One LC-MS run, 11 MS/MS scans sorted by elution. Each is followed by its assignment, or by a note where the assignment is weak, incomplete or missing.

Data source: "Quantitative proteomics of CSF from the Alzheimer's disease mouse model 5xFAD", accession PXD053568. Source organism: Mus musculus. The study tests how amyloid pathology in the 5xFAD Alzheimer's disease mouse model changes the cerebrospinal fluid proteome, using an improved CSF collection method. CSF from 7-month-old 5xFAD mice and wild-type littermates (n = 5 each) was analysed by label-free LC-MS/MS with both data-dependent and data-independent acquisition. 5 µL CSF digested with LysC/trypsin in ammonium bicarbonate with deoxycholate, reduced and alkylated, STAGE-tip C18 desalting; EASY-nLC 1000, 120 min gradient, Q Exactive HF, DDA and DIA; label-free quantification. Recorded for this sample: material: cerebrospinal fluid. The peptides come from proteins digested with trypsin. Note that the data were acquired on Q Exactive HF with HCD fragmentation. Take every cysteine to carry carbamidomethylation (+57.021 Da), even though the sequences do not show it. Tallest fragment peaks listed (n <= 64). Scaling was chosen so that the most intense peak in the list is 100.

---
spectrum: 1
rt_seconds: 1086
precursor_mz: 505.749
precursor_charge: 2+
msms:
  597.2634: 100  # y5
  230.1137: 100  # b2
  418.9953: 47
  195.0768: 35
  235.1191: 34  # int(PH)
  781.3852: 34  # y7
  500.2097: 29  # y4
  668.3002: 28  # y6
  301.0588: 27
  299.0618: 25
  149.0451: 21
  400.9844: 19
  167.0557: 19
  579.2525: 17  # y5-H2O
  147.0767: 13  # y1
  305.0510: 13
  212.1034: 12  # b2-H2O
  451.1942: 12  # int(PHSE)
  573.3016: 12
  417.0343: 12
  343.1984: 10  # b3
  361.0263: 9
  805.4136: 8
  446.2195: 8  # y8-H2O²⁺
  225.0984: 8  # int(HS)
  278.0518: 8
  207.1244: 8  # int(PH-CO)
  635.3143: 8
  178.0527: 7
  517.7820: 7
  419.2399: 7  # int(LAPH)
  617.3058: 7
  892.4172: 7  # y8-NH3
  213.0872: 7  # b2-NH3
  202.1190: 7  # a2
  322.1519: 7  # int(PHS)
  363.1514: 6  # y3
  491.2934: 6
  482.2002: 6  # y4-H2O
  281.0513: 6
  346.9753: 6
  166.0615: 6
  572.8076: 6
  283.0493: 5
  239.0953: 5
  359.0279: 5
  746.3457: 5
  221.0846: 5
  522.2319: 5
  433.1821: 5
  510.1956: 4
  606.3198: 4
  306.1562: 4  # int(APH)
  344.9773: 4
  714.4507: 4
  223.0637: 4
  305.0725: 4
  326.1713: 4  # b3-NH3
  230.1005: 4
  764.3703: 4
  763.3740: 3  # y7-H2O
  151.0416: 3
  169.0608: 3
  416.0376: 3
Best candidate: TQLAPHSEQ
Estimated confidence: secure
Protein: Apolipoprotein A-I (Apoa1, Q00623); Precursor neutral mass: 1009.483 Da; Residues the ladder does not order: T1-Q2, S7-E8

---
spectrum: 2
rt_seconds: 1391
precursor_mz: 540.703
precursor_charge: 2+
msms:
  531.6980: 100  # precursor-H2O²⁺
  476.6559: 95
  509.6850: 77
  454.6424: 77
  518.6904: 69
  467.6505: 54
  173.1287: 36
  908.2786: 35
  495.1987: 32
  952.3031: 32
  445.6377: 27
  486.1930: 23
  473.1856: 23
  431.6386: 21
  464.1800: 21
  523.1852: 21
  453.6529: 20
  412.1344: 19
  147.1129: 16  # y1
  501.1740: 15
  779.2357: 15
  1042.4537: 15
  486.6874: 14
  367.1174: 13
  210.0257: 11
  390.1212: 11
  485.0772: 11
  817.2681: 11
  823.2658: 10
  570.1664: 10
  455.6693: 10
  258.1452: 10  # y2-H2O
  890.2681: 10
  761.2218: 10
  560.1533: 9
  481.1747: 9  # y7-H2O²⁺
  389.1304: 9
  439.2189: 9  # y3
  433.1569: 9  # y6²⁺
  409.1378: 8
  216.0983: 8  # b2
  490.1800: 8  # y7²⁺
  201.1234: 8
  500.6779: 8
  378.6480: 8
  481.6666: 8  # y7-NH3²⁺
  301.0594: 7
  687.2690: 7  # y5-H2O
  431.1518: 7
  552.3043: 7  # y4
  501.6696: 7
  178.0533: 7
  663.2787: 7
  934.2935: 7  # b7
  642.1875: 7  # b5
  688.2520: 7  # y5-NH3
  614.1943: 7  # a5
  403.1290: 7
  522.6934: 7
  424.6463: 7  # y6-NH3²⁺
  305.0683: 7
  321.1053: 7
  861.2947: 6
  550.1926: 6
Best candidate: TNCDLYEK with a calcium ion in place of two protons (+37.947 Da); the site is not settled
Estimated confidence: favoured
Precursor neutral mass: 1079.391 Da

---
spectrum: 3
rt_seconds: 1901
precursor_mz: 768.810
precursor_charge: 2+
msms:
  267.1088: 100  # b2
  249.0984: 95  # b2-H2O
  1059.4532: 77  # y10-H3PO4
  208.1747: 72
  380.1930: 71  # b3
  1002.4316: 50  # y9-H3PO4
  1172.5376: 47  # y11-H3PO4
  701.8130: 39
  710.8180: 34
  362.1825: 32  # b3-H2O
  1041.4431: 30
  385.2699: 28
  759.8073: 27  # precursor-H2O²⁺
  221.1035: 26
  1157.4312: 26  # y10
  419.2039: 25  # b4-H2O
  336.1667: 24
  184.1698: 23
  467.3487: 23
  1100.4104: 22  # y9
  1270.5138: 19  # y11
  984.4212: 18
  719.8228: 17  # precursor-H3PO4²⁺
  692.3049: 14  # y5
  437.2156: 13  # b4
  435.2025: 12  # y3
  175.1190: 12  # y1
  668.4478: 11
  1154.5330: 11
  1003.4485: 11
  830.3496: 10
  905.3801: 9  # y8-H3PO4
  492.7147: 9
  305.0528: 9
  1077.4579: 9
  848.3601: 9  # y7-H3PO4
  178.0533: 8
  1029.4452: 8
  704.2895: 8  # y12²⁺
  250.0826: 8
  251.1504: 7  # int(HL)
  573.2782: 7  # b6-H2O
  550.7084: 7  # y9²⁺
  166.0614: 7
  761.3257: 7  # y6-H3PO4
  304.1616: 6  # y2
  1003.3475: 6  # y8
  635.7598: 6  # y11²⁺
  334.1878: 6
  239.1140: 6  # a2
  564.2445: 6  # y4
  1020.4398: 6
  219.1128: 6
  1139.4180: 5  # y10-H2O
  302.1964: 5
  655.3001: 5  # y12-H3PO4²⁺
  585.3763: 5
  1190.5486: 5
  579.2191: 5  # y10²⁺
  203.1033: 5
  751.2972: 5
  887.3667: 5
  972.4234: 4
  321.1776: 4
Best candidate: EHLGPGSS(+79.97)QEMER
Estimated confidence: probable
Other candidates: EHLGPGS(+79.97)SQEMER, outside chance
Too few site-determining ions to place the modification firmly.
Protein: Secretogranin-2 (Scg2, Q03517); Precursor neutral mass: 1535.605 Da; Residues the ladder does not order: G6-S8

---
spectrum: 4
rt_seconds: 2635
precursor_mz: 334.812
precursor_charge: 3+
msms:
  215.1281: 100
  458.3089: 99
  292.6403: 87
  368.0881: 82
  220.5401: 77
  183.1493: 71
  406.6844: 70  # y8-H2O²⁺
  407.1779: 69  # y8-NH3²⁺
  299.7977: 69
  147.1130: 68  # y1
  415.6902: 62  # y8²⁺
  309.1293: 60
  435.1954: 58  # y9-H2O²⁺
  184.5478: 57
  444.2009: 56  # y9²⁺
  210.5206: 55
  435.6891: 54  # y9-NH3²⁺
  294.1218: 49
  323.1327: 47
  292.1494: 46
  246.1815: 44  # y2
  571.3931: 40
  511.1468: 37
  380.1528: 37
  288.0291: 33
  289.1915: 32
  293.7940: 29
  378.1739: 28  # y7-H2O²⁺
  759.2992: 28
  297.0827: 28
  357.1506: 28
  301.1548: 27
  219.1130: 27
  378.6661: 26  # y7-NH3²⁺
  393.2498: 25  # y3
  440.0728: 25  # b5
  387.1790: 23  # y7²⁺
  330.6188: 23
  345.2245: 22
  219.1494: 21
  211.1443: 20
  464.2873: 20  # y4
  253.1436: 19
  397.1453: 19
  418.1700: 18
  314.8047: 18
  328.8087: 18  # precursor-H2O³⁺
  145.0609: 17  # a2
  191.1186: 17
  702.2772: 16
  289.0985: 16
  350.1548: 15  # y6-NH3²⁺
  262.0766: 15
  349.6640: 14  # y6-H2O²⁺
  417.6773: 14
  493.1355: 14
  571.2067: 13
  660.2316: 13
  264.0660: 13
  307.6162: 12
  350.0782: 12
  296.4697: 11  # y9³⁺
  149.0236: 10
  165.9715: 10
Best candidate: DGGGDVAFVK with a calcium ion in place of two protons (+37.947 Da); the site is not settled
Estimated confidence: probable
Precursor neutral mass: 1001.414 Da

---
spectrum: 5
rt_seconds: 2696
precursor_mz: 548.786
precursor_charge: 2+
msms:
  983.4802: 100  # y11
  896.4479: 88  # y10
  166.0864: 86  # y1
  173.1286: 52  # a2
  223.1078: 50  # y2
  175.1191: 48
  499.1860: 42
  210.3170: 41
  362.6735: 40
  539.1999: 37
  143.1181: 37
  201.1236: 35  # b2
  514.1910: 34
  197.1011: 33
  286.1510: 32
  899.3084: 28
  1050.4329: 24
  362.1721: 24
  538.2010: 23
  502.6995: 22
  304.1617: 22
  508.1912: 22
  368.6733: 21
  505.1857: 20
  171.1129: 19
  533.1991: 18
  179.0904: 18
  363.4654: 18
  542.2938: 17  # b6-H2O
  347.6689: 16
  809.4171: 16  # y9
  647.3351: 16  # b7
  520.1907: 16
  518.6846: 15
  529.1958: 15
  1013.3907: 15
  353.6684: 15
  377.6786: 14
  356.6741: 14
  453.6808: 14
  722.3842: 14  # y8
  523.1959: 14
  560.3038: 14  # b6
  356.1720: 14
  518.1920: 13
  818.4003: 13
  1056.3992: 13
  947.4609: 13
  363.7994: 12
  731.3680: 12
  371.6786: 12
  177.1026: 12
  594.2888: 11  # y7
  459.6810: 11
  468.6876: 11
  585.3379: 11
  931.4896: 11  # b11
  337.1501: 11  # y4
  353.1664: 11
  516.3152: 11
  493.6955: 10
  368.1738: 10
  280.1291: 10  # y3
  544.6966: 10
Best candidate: ISSSKGSLGGGF
Estimated confidence: secure
Protein: Keratin, type I cytoskeletal 10 (KRT10, P13645); Precursor neutral mass: 1095.557 Da; Residues the ladder does not order: none

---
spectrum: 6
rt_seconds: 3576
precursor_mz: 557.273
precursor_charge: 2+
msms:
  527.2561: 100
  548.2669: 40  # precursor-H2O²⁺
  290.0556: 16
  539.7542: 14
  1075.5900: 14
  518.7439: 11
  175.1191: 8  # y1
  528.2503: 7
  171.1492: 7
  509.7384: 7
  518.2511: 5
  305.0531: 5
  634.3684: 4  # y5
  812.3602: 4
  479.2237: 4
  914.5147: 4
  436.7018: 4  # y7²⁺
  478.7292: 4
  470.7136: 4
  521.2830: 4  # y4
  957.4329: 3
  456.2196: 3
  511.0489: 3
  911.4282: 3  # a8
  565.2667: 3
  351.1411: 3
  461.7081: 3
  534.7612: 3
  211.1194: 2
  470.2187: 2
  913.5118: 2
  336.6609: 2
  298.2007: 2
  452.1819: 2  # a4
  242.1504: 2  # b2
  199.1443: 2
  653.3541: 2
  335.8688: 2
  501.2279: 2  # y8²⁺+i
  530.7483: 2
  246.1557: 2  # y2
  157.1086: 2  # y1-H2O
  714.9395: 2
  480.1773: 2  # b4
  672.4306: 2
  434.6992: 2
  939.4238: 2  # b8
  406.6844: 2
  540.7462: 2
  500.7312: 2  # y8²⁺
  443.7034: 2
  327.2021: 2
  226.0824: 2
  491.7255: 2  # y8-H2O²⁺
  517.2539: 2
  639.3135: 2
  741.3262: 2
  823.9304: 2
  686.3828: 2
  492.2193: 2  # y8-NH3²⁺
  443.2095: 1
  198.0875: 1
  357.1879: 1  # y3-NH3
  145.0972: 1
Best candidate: LQAEIFQAR with a calcium ion in place of two protons (+37.947 Da); the site is not settled
Estimated confidence: favoured
Precursor neutral mass: 1112.531 Da

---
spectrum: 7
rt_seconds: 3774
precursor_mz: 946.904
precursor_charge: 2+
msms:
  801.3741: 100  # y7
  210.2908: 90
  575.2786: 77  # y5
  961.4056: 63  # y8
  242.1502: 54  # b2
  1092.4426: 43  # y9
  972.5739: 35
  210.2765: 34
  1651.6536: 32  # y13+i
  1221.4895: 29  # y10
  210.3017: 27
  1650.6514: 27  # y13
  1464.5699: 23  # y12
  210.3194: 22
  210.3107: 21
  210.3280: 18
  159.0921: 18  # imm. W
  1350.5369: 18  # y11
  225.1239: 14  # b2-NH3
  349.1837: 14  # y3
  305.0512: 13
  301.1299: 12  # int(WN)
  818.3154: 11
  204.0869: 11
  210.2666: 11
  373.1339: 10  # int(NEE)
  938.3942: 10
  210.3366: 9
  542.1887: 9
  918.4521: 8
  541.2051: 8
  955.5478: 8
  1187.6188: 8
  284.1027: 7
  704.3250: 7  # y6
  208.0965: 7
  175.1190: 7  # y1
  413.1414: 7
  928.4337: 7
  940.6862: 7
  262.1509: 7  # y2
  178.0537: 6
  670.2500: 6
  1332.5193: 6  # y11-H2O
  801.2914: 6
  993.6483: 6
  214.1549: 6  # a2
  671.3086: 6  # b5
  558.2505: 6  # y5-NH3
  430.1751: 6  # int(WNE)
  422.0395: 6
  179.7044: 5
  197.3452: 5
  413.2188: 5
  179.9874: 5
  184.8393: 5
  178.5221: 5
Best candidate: IQWNEEMCPEPESSR as its M+1 isotope
Estimated confidence: secure
Protein: Isoform 2 of Protein shisa-5 (Shisa5, Q9D7I0-2); Precursor neutral mass: 1891.793 Da (M+1 peak); Residues the ladder does not order: I1-Q2, P11-E12

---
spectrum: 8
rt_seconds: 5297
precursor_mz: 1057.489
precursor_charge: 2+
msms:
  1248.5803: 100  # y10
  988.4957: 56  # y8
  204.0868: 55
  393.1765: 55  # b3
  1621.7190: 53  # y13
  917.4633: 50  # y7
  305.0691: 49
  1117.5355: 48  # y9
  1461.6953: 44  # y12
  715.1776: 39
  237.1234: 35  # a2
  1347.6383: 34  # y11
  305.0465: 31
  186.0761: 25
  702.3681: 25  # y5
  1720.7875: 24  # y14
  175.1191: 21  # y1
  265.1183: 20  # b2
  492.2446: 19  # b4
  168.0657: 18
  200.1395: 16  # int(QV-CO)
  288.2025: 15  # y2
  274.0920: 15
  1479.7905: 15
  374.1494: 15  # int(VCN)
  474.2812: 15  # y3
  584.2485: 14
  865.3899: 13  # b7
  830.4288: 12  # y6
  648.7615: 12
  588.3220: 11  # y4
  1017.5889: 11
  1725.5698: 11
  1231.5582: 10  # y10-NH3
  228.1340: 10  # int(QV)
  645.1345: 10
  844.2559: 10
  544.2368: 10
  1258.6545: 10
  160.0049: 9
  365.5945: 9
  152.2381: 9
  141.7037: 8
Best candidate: TYQVCNVMEASQNNWLR as its M+1 isotope
Estimated confidence: secure
Protein: Ephrin type-A receptor 4 (Epha4, Q03137); Precursor neutral mass: 2112.963 Da (M+1 peak); Residues the ladder does not order: T1-Y2

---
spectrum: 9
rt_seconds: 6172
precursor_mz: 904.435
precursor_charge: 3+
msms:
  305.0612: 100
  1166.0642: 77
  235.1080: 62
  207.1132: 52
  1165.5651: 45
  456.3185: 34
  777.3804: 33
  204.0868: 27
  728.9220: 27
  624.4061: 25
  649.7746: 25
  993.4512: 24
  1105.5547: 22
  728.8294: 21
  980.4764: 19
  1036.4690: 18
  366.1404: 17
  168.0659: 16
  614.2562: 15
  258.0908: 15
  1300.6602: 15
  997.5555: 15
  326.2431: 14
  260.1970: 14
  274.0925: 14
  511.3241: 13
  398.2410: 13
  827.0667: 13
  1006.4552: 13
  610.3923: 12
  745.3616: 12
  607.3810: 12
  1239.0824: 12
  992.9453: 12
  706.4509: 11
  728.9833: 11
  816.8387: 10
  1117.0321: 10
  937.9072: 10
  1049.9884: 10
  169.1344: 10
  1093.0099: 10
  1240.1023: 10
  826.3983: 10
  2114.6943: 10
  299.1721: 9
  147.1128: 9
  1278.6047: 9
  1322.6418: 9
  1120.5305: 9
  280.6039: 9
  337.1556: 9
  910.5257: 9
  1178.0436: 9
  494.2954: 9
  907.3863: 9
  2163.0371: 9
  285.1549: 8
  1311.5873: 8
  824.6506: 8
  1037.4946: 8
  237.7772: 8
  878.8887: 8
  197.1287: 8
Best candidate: unknown
Precursor neutral mass: 2710.283 Da

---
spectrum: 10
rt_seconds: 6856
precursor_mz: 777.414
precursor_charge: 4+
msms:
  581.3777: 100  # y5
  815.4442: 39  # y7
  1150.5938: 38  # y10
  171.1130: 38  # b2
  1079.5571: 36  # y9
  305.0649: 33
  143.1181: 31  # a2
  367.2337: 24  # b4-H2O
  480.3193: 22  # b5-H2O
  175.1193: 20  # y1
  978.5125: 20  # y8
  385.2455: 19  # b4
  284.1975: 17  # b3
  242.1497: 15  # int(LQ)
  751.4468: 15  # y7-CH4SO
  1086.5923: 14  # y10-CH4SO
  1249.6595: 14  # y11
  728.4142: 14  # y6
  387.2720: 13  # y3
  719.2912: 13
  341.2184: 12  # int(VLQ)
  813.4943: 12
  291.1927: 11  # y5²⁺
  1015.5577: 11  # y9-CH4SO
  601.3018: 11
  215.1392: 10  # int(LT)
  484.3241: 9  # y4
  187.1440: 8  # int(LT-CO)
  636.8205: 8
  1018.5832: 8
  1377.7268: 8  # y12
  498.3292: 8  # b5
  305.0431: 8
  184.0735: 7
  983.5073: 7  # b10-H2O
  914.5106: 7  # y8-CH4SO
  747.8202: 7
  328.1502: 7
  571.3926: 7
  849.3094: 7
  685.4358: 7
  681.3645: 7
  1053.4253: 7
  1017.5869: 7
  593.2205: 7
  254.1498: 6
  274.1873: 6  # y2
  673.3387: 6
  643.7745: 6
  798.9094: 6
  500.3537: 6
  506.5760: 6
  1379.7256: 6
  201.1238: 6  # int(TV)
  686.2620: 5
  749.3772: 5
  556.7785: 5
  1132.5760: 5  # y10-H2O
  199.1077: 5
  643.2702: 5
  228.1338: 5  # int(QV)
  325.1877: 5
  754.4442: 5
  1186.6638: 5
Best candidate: AVLTIDETGTEAAAATVLQVATYSM(+15.99)PPIVR as its M+2 isotope
Estimated confidence: secure
Protein: Alpha-1-antitrypsin 1-4 (Serpina1d, Q00897); Precursor neutral mass: 3105.627 Da (M+2 peak); Residues the ladder does not order: A1-V2, D6-L18

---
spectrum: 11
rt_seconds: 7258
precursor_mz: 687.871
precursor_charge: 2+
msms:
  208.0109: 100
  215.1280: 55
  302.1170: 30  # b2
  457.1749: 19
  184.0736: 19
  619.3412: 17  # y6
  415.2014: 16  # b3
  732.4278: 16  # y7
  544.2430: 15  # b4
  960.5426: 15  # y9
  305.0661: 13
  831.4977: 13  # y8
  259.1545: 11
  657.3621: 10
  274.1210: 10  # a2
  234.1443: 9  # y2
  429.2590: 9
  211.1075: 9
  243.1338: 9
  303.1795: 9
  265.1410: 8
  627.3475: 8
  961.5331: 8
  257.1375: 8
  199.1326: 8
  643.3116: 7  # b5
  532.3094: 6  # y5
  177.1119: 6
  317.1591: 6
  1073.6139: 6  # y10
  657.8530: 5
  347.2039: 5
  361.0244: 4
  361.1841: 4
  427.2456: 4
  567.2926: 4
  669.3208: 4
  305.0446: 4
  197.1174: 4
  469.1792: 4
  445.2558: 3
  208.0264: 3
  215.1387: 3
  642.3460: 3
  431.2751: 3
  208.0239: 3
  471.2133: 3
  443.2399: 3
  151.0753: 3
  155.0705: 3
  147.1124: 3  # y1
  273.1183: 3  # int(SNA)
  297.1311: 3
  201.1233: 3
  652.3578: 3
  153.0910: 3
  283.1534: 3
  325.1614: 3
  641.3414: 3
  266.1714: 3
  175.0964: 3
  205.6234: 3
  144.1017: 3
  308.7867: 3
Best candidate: (+27.99)-CIIEVLSNALSK
Estimated confidence: probable
Protein: Secretogranin-1 (Chgb, P16014); Precursor neutral mass: 1373.727 Da; Residues the ladder does not order: C1-I2, N8-L10